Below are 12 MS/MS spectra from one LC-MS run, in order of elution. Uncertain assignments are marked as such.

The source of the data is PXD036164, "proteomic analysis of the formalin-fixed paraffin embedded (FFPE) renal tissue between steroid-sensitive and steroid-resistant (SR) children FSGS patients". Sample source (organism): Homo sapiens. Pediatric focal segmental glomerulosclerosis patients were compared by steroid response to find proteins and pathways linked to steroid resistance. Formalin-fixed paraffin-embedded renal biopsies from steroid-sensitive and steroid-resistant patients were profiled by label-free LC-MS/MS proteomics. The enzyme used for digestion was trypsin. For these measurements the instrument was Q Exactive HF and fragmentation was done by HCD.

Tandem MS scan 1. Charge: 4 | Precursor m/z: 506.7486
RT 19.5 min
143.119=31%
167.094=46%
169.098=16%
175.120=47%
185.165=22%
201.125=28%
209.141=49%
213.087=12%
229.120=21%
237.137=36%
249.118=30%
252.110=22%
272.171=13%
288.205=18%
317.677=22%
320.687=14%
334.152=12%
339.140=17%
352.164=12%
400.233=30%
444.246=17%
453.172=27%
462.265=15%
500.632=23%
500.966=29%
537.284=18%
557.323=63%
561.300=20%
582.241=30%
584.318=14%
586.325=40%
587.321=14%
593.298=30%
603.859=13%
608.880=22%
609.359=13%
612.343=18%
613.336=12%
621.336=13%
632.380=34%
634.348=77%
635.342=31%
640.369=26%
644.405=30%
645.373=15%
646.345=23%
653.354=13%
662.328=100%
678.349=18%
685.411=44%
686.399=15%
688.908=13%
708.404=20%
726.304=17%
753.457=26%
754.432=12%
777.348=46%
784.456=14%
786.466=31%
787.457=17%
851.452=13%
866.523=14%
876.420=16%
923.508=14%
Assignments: 175.120 is y1 +R; 557.323 is y4 +PWV; 685.411 is y5 +K; 786.466 is y6 +T; 923.508 is y7 +H; 462.265 is y7^2+; 593.298 is y9^2+ +DM[Oxidation]; 678.349 is y11^2+ +GL; 252.110 is b2 +H[Carbamidomethyl]G; 339.140 is b3 +S; 582.241 is b5 +WG; 726.304 is b7 +SG; 561.300 is y9-64^2+; 167.094 is a1
Hits: {"H[Carbamidomethyl]GSWGSGLDM[Oxidation]HTKPWVR": "toss-up", "[Carbamidomethyl]-HGSWGSGLDM[Oxidation]HTKPWVR": "long shot"}

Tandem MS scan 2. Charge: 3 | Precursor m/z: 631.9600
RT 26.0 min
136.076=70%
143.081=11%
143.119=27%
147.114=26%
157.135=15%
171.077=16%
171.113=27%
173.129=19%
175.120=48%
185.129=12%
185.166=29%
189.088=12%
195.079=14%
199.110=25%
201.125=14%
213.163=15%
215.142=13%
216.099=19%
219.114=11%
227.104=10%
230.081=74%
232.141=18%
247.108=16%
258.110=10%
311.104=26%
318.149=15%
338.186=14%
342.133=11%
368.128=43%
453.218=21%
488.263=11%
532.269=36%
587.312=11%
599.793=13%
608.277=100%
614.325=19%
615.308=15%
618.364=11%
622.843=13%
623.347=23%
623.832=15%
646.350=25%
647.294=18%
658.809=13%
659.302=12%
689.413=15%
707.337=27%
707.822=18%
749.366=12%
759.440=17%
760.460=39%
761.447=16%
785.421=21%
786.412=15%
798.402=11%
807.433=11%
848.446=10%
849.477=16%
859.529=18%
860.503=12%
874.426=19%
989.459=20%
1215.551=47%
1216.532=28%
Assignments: 175.120 is y1 +R; 338.186 is y2 +Y; 532.269 is y3 +H[Carbamidomethyl]; 647.294 is y4 +D; 874.426 is y6 +NL; 989.459 is y7 +D; 1215.551 is y9 +PE; 608.277 is y9^2+; 658.809 is y10^2+ +T; 707.337 is y11^2+ +P; 311.104 is b2 +YM[Oxidation]; 368.128 is b3 +G; 247.108 is b2-64; 318.149 is int. M[Oxidation]GL; 342.133 is int. PED; 136.076 is immonium Y
Hits: {"YM[Oxidation]GLPTPEDNLDH[Carbamidomethyl]YR": "likely"}

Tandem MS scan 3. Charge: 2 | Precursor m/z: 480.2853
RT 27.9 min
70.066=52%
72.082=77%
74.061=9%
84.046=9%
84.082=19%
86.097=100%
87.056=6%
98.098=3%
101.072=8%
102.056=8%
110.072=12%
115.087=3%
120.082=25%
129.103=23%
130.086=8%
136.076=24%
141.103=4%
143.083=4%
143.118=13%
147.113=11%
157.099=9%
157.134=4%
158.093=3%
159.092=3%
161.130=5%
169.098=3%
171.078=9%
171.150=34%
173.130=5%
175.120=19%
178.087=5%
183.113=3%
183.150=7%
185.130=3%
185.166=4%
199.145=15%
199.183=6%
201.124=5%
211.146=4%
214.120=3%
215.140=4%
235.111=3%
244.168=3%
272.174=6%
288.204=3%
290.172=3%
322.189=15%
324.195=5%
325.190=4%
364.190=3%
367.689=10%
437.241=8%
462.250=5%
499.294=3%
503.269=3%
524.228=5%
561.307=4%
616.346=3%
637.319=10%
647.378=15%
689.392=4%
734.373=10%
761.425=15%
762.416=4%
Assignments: 147.113 is y1 +K; 290.172 is y2 +E[Methyl]; 437.241 is y3 +F; 647.378 is y5 +PL; 324.195 is y5^2+; 761.425 is y6 +N; 199.145 is b2 +VV; 129.103 is y1-18; 130.086 is y1-17; 171.150 is a2; 183.150 is int. PL-28; 211.146 is int. PL; 214.120 is int. VN; 325.190 is int. NPL; 70.066 is immonium P; 72.082 is immonium V; 84.082 is immonium K-17; 86.097 is immonium L/I; 87.056 is immonium N; 120.082 is immonium F
Hits: {"VVNPLFE[Methyl]K": "toss-up"}

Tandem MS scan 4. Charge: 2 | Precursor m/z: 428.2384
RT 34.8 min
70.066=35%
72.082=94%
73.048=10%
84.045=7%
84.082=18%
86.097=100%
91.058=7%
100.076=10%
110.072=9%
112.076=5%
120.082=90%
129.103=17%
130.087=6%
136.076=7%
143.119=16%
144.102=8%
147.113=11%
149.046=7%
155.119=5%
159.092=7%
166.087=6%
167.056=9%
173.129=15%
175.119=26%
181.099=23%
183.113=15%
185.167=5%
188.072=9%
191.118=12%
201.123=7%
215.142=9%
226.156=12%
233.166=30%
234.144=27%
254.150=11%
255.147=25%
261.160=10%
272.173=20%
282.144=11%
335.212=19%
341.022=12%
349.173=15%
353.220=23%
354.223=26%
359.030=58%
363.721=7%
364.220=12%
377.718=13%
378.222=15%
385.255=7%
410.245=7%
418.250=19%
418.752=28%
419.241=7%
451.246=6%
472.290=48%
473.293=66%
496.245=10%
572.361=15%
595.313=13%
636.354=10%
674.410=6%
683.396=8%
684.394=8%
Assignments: 147.113 is y1 +K; 234.144 is y2 +S; 349.173 is y3 +N[Deamidated]; 496.245 is y4 +F; 595.313 is y5 +V; 261.160 is b2 +FL; 129.103 is y1-18; 130.087 is y1-17; 233.166 is a2; 72.082 is immonium V; 84.082 is immonium K-17; 86.097 is immonium L/I; 120.082 is immonium F
Hits: {"FLVFN[Deamidated]SK": "likely"}

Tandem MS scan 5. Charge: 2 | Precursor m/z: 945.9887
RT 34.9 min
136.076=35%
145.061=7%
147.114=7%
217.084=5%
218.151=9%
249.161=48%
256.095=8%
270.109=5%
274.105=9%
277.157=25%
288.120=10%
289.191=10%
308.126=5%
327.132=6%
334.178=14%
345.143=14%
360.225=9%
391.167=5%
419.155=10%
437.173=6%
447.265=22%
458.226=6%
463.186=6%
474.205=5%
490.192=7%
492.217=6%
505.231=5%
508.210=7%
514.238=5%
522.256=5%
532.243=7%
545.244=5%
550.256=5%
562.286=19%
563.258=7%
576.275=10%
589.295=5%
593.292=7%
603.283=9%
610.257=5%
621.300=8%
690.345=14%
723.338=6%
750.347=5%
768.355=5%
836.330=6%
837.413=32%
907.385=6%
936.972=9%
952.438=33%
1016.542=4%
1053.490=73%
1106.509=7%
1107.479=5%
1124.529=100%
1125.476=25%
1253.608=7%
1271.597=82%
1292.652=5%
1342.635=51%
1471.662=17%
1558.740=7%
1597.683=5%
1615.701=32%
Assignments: 589.295 is y5; 1016.542 is y9; 1292.652 is y11 +FE; 936.972 is parent-18^2+
Hits: {"EQIDIFEGIK[Methyl]DSQAQR": "long shot", "EQIDIFEGIKD[Methyl]SQAQR": "long shot"}

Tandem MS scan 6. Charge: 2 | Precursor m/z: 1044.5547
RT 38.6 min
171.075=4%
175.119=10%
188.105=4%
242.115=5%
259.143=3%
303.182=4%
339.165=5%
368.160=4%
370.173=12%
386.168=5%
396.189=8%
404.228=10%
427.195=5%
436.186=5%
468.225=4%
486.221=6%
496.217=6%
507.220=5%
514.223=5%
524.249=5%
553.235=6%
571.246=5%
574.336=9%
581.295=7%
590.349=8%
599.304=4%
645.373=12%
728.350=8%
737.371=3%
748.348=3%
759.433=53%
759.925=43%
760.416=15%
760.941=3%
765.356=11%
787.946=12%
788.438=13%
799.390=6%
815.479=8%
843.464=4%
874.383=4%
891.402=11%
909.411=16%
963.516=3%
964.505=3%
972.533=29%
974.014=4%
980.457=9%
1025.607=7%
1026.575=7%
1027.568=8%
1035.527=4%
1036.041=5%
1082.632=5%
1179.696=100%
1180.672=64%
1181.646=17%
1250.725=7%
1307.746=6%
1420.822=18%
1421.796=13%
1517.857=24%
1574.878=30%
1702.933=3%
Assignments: 175.119 is y1 +R; 303.182 is y3 +GA; 404.228 is y4 +T; 574.336 is y6 +GI; 645.373 is y7 +A; 815.479 is y9 +GI; 1025.607 is y11 +PL; 1082.632 is y12 +G; 1179.696 is y13 +P; 590.349 is y13^2+; 1250.725 is y14 +A; 1307.746 is y15 +G; 1420.822 is y16 +P[Oxidation]; 1517.857 is y17 +P; 759.433 is y17^2+; 1574.878 is y18 +G; 787.946 is y18^2+; 1702.933 is y19 +Q; 972.533 is y22^2+ +P[Oxidation]GA; 386.168 is b5; 514.223 is b6 +Q; 571.246 is b7 +G; 909.411 is b11; 843.464 is y19-17^2+; 963.516 is y22-18^2+; 368.160 is b5-18; 496.217 is b6-18; 553.235 is b7-18; 891.402 is b11-18; 1035.527 is parent-18^2+; 1036.041 is parent-17^2+; 242.115 is int. P[Oxidation]GA; 370.173 is int. P[Oxidation]GAQ; 396.189 is int. QGPP[Oxidation]; 427.195 is int. P[Oxidation]GAQG; 524.249 is int. P[Oxidation]GAQGP
Hits: {"GSP[Oxidation]GAQGPP[Oxidation]GAPGPLGIAGITGAR": "likely"}

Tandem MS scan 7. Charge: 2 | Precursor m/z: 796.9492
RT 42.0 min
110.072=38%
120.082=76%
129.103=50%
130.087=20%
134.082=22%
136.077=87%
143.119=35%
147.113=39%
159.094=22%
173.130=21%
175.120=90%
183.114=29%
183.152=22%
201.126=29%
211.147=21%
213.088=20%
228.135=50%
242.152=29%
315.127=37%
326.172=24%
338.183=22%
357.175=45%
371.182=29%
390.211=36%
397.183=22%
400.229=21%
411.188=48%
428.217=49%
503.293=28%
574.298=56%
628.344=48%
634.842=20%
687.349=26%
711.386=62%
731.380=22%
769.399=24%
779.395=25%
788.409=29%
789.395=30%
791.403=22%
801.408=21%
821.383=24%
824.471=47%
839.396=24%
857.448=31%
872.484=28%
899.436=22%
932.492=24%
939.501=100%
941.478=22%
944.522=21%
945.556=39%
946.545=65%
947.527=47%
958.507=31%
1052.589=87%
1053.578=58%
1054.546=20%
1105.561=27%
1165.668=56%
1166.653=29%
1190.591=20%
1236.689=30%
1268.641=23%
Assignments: 175.120 is y1 +R; 390.211 is y4 +GSA; 503.293 is y5 +L; 711.386 is y7 +HA; 824.471 is y8 +L; 939.501 is y9 +D; 1052.589 is y10 +L; 1165.668 is y11 +L; 1236.689 is y12 +A; 228.135 is b2 +LN; 357.175 is b3 +Q[Deamidated]; 428.217 is b4 +A; 769.399 is b7 +LLD; 731.380 is y14-18^2+; 411.188 is b4-17; 242.152 is int. ALG; 110.072 is immonium H
Hits: {"LNQ[Deamidated]ALLDLHALGSAR": "likely", "LN[Deamidated]QALLDLHALGSAR": "long shot"}

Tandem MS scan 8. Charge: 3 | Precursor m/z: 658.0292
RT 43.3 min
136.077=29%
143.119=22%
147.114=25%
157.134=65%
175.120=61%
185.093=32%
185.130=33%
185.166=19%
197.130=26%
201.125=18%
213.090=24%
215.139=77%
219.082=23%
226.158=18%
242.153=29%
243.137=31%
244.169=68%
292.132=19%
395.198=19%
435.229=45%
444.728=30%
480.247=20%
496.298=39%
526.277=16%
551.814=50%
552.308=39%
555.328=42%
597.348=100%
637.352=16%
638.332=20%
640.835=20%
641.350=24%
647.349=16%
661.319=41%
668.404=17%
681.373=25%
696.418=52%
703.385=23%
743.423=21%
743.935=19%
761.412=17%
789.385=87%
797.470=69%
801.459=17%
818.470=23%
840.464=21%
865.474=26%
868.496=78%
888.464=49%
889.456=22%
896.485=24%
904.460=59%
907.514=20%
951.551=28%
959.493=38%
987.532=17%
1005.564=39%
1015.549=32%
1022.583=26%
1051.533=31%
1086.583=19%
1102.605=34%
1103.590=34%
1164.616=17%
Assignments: 147.114 is y1 +K; 244.169 is y2 +P; 818.470 is y8; 743.423 is y13^2+; 865.474 is y15^2+ +ED; 243.137 is b2 +EL; 889.456 is b7; 226.158 is y2-18; 801.459 is y8-17; 904.460 is b16-18^2+; 215.139 is a2
Hits: {"ELEDFK[Methyl]LQHGSILGFPK": "long shot", "ELE[Methyl]DFKLQHGSILGFPK": "long shot", "ELED[Methyl]FKLQHGSILGFPK": "long shot"}

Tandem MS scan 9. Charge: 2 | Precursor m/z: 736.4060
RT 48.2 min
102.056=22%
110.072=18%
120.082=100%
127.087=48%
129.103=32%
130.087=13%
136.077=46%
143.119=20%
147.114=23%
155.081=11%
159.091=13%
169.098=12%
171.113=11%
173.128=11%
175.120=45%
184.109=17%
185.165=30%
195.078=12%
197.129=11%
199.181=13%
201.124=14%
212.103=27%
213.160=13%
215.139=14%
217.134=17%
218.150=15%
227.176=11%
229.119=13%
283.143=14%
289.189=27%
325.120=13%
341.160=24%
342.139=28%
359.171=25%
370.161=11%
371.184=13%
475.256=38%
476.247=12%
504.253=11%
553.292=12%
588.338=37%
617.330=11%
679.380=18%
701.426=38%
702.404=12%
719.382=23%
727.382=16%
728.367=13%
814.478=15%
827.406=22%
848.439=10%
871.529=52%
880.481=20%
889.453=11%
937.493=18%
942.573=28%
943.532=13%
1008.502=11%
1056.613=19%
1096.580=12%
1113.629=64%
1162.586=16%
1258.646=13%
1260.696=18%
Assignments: none made
Hits: unassigned

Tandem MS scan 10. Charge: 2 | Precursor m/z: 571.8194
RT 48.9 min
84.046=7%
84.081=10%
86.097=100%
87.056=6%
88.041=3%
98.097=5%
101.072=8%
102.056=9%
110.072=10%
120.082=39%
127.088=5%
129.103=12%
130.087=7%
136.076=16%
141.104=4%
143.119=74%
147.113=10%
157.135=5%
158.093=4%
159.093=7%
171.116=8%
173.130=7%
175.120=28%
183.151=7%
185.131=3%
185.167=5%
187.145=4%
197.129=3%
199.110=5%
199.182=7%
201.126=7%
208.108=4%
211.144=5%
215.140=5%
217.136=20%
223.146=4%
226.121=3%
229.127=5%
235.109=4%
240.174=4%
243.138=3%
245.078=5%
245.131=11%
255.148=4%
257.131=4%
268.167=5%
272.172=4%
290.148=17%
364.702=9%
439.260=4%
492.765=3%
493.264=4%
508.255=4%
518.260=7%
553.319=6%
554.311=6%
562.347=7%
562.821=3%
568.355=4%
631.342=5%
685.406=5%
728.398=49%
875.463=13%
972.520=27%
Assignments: 175.120 is y1 +R; 290.148 is y2 +D; 518.260 is y4 +ID; 631.342 is y5 +I; 728.398 is y6 +P; 364.702 is y6^2+; 875.463 is y7 +F; 972.520 is y8 +P; 171.116 is b1 +[Carbamidomethyl]-L; 268.167 is b2 +P; 158.093 is y1-17; 143.119 is a1; 240.174 is a2; 183.151 is int. PI-28; 211.144 is int. PI; 217.136 is int. PF-28; 245.131 is int. PF; 439.260 is int. PIID; 568.355 is int. PFPII; 86.097 is immonium L/I; 88.041 is immonium D; 120.082 is immonium F
Hits: {"[Carbamidomethyl]-LPFPIIDDR": "very likely"}

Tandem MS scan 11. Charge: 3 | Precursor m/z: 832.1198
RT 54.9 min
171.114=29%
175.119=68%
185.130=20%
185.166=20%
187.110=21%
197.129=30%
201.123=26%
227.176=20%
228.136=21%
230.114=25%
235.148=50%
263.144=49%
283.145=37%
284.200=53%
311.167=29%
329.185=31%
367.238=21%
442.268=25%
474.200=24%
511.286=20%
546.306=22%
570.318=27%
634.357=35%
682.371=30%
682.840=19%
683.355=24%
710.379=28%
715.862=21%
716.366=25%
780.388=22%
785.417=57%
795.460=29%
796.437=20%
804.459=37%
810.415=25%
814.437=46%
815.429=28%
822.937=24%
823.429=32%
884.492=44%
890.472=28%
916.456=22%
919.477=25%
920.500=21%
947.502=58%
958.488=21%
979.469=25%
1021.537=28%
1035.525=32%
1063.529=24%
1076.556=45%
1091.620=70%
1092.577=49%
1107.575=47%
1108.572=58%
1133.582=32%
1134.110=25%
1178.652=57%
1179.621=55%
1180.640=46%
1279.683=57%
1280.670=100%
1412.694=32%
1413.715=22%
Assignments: 682.371 is y6; 795.460 is y7 +L; 1091.620 is y10 +PAQ; 546.306 is y10^2+; 1178.652 is y11 +S; 1412.694 is y13 +SM[Oxidation]; 919.477 is y18^2+; 171.114 is b1 +[Carbamidomethyl]-I; 329.185 is b3 +SA; 442.268 is b4 +L; 570.318 is b5 +Q; 785.417 is b8 +SAG; 884.492 is b9 +V; 311.167 is b3-18; 710.379 is b7-18; 228.136 is int. AGV
Hits: {"[Carbamidomethyl]-ISALQSAGVVVSM[Oxidation]SPAQLGTTIYK": "likely"}

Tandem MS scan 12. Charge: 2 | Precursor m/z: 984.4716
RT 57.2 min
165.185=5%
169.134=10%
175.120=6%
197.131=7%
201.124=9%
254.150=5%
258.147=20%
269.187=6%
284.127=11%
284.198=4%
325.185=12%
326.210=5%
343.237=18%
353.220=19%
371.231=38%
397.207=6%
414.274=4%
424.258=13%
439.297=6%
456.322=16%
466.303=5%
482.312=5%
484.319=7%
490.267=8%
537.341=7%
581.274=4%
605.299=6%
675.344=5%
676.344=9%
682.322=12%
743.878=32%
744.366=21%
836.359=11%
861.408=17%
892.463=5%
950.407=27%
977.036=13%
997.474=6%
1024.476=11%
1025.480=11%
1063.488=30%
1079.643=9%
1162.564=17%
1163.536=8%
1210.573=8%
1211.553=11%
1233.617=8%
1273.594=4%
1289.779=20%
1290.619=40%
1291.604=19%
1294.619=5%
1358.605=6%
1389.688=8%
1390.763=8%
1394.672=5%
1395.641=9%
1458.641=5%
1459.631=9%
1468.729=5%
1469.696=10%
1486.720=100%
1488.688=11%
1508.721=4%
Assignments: 175.120 is y1 +R; 675.344 is y6; 861.408 is y8 +GE; 1458.641 is y12; 284.127 is b3 +GPE; 397.207 is b4 +L
Hits: {"GPELLTM[Dioxidation]WFGESEANVR": "long shot", "GPELLTMW[Dioxidation]FGESEANVR": "long shot"}